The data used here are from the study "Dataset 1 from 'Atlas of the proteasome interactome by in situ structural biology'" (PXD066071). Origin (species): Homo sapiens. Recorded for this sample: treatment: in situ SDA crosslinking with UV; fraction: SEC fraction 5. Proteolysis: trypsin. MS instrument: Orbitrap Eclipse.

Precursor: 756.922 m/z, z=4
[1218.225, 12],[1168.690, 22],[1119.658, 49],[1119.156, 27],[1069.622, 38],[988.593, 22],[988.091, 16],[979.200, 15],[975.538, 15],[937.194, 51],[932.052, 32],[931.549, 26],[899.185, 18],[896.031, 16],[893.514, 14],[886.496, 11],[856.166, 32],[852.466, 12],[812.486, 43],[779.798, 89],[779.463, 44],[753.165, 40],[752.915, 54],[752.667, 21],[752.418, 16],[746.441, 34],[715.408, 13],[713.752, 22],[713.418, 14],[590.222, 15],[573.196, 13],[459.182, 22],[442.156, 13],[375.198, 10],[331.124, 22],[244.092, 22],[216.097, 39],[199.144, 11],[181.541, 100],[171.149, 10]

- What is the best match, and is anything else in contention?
  TNDQMVVVYLASLIRSVVALHNLINNK
How sure: 0.99
Close rivals: none close

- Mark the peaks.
  y3+ = 375.198; y6+ = 715.408; y7+ = 852.466; y16++ = 896.031; y17++ = 931.549; y18++ = 988.091; y19++ = 1069.622; y19+++ = 713.418; y20++ = 1119.156; y20+++ = 746.441; y21++ = 1168.690; y21+++ = 779.463; y22++ = 1218.225; y22+++ = 812.486; y23+++ = 856.166; y25+++ = 937.194; b2+ = 216.097; b3+ = 331.124; b4+ = 459.182; b5+ = 590.222; b4-NH3+ = 442.156; b5-NH3+ = 573.196; precursor-H2O++++ = 752.418; precursor-NH3++++ = 752.667; internal-VV-CO = 171.149; internal-VV = 199.144; internal-DQ = 244.092; y19+++ M+1 = 713.752; precursor-NH3++++ M+1 = 752.915; precursor-NH3++++ M+2 = 753.165; y21+++ M+1 = 779.798; y17++ M+1 = 932.052; y18++ M+1 = 988.593; y20++ M+1 = 1119.658

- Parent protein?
  26S proteasome non-ATPase regulatory subunit 7 (PSMD7, P51665), residues 253 to 279.

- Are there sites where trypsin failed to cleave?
  1 altogether: after R15.